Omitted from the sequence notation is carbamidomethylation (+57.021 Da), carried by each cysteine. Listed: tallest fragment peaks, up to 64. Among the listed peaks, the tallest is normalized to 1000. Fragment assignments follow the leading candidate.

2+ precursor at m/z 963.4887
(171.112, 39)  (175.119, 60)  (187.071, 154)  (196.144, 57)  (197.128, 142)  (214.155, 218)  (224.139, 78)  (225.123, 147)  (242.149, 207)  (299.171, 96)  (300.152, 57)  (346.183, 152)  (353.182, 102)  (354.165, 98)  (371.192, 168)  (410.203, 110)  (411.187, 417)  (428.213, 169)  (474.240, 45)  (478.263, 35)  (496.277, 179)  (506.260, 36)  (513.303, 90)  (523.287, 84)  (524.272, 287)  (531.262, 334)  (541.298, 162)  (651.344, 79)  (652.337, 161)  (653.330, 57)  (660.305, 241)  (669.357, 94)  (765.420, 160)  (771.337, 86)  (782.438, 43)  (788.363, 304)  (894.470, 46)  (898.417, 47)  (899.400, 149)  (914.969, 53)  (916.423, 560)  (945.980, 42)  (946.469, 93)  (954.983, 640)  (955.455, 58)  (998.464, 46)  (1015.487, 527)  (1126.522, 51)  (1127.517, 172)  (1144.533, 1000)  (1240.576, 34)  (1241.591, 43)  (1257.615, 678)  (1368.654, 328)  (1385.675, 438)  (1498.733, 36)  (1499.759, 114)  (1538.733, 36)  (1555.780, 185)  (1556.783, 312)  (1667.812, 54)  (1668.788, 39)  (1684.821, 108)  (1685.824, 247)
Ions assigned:
1144.533 → y10
1257.615 → y11
916.423 → y8
1015.487 → y9
1385.675 → y12
411.187 → b4-NH3
531.262 → y5
1368.654 → y12-NH3
1556.783 → y14 M+1
788.363 → y7
524.272 → b5-NH3
660.305 → y6
214.155 → a2
242.149 → b2
1555.780 → y14
428.213 → b4
371.192 → b3
541.298 → b5
765.420 → b7-NH3
187.071 → int(EG)
346.183 → y3
899.400 → y8-NH3
225.123 → b2-NH3
410.203 → b4-H2O
1684.821 → y15
353.182 → b3-H2O
354.165 → b3-NH3
299.171 → int(GLQ)
669.357 → b6
513.303 → a5
771.337 → y7-NH3
523.287 → b5-H2O
651.344 → b6-H2O
224.139 → b2-H2O
175.119 → y1
1126.522 → y10-H2O
898.417 → y8-H2O
998.464 → y9-NH3
474.240 → y4
782.438 → b7
171.112 → int(GL)
Top candidate: QLEGLQIEVQQEGQGNR
Match confidence: 99%
Lower-ranked matches: -
PTMs: none; Error: +1.3 ppm; Bonds covered: 14 of 16; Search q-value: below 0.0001; Protein match: peptidylprolyl isomerase (SMACR_04446, A0A8S8ZUN0); Species: Sordaria macrospora; Peptide ends: one end was not made by the enzyme

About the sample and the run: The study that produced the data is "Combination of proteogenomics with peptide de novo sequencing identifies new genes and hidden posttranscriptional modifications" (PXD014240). The origin of the sample is Sordaria macrospora. Sample conditions: strain: R19027 (wild type); genotype: wild type; genome: PRJNA391581; material: mycelium; time: 7 days; medium: BMM liquid medium; method: trypsin digestion, pH 8. Proteolytic enzyme: trypsin.